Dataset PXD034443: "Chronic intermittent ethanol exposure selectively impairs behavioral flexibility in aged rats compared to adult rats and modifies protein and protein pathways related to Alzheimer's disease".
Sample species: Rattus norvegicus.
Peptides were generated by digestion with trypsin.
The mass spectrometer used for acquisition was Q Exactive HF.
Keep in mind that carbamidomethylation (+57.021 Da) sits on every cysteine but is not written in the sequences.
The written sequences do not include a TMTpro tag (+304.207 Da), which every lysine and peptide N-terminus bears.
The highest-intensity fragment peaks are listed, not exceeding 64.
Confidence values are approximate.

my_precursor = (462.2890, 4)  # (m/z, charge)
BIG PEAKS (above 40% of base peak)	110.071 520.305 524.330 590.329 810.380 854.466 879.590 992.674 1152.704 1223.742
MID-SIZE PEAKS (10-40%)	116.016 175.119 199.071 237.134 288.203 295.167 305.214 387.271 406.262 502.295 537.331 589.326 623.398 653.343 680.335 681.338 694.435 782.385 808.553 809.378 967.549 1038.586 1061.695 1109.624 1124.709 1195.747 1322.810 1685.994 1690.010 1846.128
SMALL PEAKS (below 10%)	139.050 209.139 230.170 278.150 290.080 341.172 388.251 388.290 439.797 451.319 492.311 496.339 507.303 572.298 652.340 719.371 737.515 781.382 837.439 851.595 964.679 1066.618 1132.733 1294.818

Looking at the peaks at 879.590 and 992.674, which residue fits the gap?
Observed 113.084, residue mass 113.084, matched to leucine or isoleucine (L/I).

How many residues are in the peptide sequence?
It has 11 residues.

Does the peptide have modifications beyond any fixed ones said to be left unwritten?
Modifications to report: none.

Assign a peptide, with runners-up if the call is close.
* KAALCAVHVIR (confidence 0.99)

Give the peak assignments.
110.071 (immonium H), 175.119 (y(1)), 209.139 (internal-VH-CO), 237.134 (internal-VH), 288.203 (y(2)), 305.214 (tag ion), 387.271 (y(3)), 507.303 (y(4)-NH3), 524.330 (y(4)), 623.398 (y(5)), 694.435 (y(6)), 737.515 (b(1)), 808.553 (b(2)), 837.439 (y(7)-NH3), 851.595 (a(3)), 854.466 (y(7)), 879.590 (b(3)), 964.679 (a(4)), 967.549 (y(8)), 992.674 (b(4)), 1038.586 (y(9)), 1109.624 (y(10)), 1124.709 (a(5)), 1152.704 (b(5)), 1195.747 (a(6)), 1223.742 (b(6)), 1294.818 (a(7)), 1322.810 (b(7)), 1846.128 (prec)

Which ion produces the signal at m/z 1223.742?
Assignment for m/z 1223.742: b(6), i.e. the first 6 residues (KAALCA), charge 1+.

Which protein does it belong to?
AP-1 complex subunit gamma (Ap1g1, A0A8I5Y697), residues 184 to 194.